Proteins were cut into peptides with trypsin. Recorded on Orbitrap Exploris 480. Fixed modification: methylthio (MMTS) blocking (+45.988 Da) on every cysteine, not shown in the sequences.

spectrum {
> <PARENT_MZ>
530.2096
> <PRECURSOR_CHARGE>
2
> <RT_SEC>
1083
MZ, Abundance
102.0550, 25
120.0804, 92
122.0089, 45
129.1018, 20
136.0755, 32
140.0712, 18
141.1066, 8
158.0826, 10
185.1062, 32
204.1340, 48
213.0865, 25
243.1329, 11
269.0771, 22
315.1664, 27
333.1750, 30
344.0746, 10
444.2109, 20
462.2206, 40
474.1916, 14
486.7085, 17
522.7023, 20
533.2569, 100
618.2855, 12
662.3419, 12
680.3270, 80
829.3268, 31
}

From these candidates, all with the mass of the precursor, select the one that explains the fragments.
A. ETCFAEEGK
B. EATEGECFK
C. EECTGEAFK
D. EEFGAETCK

A, ETCFAEEGK.

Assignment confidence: 0.99
Explained peaks:
102.06: a1
120.08: immonium F
129.10: y1-H2O
204.13: y2
213.09: b2-H2O
315.17: y3-H2O
333.18: y3
444.21: y4-H2O
462.22: y4
533.26: y5
680.33: y6
829.33: y7